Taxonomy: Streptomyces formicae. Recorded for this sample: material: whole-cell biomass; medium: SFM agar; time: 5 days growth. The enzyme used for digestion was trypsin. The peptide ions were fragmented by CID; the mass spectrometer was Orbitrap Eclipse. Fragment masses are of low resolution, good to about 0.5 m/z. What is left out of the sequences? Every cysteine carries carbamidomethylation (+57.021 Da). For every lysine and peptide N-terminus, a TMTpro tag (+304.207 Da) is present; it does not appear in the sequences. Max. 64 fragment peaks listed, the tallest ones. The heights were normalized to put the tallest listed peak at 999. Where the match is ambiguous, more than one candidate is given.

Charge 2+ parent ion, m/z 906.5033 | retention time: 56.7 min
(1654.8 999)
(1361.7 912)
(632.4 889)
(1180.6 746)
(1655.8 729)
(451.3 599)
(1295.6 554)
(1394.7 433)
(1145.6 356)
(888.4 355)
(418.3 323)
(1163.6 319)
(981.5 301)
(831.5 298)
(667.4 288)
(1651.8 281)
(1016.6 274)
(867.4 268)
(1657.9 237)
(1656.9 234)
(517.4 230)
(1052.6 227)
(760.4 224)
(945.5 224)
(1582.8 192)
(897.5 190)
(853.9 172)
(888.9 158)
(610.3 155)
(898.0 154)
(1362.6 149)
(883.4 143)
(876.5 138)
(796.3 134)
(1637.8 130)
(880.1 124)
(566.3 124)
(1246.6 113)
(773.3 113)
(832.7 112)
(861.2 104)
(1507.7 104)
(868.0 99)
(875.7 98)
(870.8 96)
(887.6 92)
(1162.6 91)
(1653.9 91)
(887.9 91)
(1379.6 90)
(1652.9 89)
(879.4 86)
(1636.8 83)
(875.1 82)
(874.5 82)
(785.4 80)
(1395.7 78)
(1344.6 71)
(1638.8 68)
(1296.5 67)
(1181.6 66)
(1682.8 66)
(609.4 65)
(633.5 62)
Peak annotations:
  451.3 y1
  566.3 y2
  667.4 y3
  796.3 y4
  867.4 y5
  981.5 y6
  1052.6 y7
  1180.6 y8
  1295.6 y9
  1394.7 y10
  418.3 b1
  517.4 b2
  632.4 b3
  760.4 b4
  831.5 b5
  945.5 b6
  1016.6 b7
  1145.6 b8
  1246.6 b9
  1361.7 b10
  1162.6 y8-H2O
  1163.6 y8-NH3
  1344.6 b10-NH3
  897.5 precursor-H2O^2
  633.5 b3 13C
  1181.6 y8 13C
  1296.5 y9 13C
  1362.6 b10 13C
  1395.7 y10 13C
Candidates, best first: {"LVDQANAETDK": "99%"}
Modified residues: only the fixed ones
Elemental formula: C65[13C]14H132N16[15N]4O27
Error: -0.1 ppm
Explained intensity: 59%
Measured neutral mass: 1810.992 Da
Residues whose order the peaks leave open: none